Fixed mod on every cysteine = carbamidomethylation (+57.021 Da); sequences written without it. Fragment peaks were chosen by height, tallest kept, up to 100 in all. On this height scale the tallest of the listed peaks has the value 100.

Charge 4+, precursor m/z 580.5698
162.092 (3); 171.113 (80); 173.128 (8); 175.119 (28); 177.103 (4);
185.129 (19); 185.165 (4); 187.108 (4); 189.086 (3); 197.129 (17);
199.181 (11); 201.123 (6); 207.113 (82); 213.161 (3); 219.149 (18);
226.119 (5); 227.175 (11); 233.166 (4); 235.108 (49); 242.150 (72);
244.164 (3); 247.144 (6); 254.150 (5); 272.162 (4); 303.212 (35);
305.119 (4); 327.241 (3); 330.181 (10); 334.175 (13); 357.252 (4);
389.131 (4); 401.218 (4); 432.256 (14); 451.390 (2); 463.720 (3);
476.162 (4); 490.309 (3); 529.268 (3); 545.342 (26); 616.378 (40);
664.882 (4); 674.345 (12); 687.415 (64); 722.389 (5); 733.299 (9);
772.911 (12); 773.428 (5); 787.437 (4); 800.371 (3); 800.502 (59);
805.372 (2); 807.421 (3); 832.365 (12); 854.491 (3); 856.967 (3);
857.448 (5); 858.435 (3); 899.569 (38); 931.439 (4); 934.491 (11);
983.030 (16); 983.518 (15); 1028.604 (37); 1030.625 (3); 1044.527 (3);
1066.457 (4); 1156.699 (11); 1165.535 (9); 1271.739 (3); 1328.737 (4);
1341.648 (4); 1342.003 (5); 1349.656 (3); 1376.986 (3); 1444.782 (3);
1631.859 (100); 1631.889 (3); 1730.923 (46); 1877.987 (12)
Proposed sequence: GLAISFVSTDGDKEVLAAIEKR - 99%
Mods: none
Theoretical neutral mass: 2318.2482 Da
Explained intensity: 81%
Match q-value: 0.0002
Measured neutral mass: 2318.250 Da
Peaks accounted for:
171.113: b2
173.128: int. IS-CO
175.119: y1
185.129: int. LA
185.165: int. VL-CO
187.108: int. VS
189.086: int. ST
201.123: int. IS
207.113: int. SF-CO
213.161: int. VL
219.149: int. FV-CO
235.108: int. SF
242.150: b3
247.144: int. FV
254.150: int. AIS-H2O
272.162: int. AIS
303.212: y2
334.175: int. SFV
389.131: int. TDGD
432.256: y3
545.342: y4
616.378: y5
664.882: y12++
687.415: y6
722.389: y13++
772.911: y14++
800.502: y7
807.421: y15-H2O++
856.967: y16-H2O++
857.448: y16-NH3++
899.569: y8
983.030: y18++
1028.604: y9
1156.699: y10
1271.739: y11
1328.737: y12
1631.859: y15
1730.923: y16
1877.987: y17

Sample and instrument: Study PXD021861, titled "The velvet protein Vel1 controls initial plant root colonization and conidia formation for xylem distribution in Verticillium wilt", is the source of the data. Origin (species): Verticillium dahliae JR2. Sample conditions: strain: JR2; material: mycelium; medium: potato dextrose medium; time: 72 h growth; extract: GFP-Trap affinity pull-down. Proteolytic enzyme: trypsin. For these measurements the instrument was Q Exactive HF. Fragments with a clear isotope pattern were recalculated as singly charged ions.